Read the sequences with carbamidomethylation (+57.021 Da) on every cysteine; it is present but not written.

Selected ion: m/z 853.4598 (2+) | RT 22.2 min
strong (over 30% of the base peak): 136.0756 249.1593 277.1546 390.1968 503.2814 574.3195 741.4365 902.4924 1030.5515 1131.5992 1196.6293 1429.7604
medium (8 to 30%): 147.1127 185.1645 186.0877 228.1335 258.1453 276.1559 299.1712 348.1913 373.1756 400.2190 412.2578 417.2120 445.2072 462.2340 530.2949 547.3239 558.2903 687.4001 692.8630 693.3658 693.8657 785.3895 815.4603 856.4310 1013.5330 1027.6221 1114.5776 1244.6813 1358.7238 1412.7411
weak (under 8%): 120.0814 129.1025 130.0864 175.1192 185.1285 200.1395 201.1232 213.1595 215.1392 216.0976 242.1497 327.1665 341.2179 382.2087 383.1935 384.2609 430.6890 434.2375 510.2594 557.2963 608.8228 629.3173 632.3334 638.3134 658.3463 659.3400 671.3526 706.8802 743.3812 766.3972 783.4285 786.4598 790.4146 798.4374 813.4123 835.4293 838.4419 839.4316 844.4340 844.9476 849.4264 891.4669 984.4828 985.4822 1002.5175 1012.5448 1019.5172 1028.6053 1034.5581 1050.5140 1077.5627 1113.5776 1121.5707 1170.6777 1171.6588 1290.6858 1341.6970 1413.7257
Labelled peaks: 147.1127 = y(1), 276.1559 = y(2), 390.1968 = y(3), 503.2814 = y(4), 574.3195 = y(5), 687.4001 = y(6), 815.4603 = y(7), 902.4924 = y(8), 1030.5515 = y(9), 1131.5992 = y(10), 1244.6813 = y(11), 1358.7238 = y(12), 1429.7604 = y(13), 277.1546 = b(2), 348.1913 = b(3), 462.2340 = b(4), 1019.5172 = b(9), 129.1025 = y(1)-H2O, 130.0864 = y(1)-NH3, 258.1453 = y(2)-H2O, 373.1756 = y(3)-NH3, 557.2963 = y(5)-NH3, 798.4374 = y(7)-NH3, 1012.5448 = y(9)-H2O, 1013.5330 = y(9)-NH3, 1341.6970 = y(12)-NH3, 671.3526 = y(12)-NH3^2+, 445.2072 = b(4)-NH3, 558.2903 = b(5)-NH3, 659.3400 = b(6)-NH3, 1114.5776 = b(10)-H2O, 1412.7411 = b(13)-H2O, 1413.7257 = b(13)-NH3, 249.1593 = a(2), 434.2375 = a(4), 844.9476 = parent-NH3^2+, 185.1285 = int(LA), 186.0877 = int(AN), 200.1395 = int(NL-CO), 215.1392 = int(LT), 216.0976 = int(QS), 228.1335 = int(NL), 242.1497 = int(QI), 299.1712 = int(LAN), 400.2190 = int(ANLT), 412.2578 = int(LANL), 136.0756 = imm. Y
Peptide: YLANLTQSQIALNEK - 0.99
PTMs: none
Calculated monoisotopic mass: 1704.9046 Da
Intensity explained: 68%
Source protein: Eukaryotic translation initiation factor 3 subunit F (EIF3F, O00303)
Location: 339-353
Taxon: Homo sapiens
Neutral mass: 1704.905 Da

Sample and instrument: This sample is of Homo sapiens origin. The sample: run type: fraction series; strain: HEK293; material: cells; fraction: 10. Precursor fragmentation: HCD.